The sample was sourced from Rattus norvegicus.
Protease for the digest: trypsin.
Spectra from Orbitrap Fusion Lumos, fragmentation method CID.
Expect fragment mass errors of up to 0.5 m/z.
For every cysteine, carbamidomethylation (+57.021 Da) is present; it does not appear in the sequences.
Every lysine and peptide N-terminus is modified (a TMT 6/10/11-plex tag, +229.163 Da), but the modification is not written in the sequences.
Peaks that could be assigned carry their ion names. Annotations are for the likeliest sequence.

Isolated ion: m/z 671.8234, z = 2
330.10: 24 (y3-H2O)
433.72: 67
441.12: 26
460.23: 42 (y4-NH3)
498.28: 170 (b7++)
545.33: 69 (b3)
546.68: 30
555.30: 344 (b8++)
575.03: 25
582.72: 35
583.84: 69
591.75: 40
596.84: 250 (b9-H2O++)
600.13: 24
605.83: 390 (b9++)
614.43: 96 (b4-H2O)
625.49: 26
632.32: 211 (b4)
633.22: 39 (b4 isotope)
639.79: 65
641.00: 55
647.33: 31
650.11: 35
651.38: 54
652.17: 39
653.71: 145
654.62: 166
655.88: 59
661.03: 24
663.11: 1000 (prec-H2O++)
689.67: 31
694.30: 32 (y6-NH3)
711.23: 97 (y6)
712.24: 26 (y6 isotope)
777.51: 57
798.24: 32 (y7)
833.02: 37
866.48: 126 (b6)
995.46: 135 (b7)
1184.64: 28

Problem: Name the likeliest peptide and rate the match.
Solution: SEVSPHENTN
Confidence: very strong

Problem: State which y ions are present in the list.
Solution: y6 and y7.

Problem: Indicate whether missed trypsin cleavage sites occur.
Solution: None present.

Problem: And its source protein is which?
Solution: Palmdelphin (Palmd, Q4KM62), residues 486 to 495.

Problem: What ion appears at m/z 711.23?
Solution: m/z 711.23 = y6; the last 6 residues (PHENTN), charge 1+.